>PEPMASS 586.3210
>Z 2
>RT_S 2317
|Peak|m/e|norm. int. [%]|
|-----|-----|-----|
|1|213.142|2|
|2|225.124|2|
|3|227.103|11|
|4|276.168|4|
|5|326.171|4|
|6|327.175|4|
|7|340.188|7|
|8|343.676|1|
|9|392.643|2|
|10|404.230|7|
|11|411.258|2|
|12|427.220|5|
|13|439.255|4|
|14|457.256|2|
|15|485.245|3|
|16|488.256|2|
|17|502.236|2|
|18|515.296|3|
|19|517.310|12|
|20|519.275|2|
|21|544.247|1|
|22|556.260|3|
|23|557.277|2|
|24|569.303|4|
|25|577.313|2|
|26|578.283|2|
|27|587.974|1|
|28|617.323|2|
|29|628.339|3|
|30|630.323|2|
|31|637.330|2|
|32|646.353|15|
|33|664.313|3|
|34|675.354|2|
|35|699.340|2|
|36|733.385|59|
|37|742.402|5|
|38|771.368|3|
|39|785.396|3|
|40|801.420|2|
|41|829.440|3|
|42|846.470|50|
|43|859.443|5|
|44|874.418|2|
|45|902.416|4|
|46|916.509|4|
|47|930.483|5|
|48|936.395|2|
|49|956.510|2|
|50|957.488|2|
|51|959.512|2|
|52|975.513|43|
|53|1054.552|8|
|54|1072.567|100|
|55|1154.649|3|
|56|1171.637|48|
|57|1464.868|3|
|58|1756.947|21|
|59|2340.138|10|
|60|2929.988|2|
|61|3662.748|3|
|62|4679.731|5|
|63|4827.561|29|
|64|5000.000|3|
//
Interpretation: VPELSEIQTR
Confidence in the match: 99%
Alternatives: nothing close
PTMs: none
Mass error: +2.6 ppm
Cleavages seen: 8 of 9
Neutral mass: 1170.627 Da
Peak annotations:
mz,ion
227.103,internal PE
276.168,y2
326.171,b3
340.188,internal PEL
404.230,y3
411.258,a4
427.220,internal PELS
439.255,b4
488.256,y8++
517.310,y4
556.260,internal PELSE
577.313,precursor-H2O++
628.339,y5-H2O
646.353,y5
733.385,y6
829.440,y7-NH3
846.470,y7
975.513,y8
1054.552,y9-H2O
1072.567,y9
1171.637,precursor

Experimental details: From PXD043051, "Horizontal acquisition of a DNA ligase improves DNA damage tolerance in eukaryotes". The analysed material came from Adineta vaga. The sample: material: whole animal soluble protein extract. For digestion, trypsin was used. For these measurements the instrument was timsTOF Pro.